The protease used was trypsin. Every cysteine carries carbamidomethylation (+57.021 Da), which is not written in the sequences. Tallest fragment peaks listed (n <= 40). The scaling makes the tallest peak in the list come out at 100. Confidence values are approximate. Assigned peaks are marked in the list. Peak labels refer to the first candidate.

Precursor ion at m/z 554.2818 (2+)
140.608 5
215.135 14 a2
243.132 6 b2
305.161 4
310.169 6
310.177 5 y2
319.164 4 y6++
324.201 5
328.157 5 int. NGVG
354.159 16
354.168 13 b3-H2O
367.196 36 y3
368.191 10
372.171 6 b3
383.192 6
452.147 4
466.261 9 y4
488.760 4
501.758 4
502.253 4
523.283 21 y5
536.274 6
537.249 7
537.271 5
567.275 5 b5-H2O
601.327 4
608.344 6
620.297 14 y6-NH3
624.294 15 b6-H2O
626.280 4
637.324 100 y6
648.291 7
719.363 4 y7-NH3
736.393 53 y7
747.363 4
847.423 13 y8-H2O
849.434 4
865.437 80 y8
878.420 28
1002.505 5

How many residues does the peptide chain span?
The peptide is 10 residues long.

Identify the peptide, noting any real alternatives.
ELEVNGVGYK
Match confidence: 0.99

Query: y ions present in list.
y2, y3, y4, y5, y6, y7 and y8.

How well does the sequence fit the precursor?
Calculated m/z 554.2877 implies an error of -10.6 ppm.

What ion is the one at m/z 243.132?
The annotation at m/z 243.132 is b2, which stands for the first 2 residues (EL), charge 1+.

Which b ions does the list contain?
b2 and b3.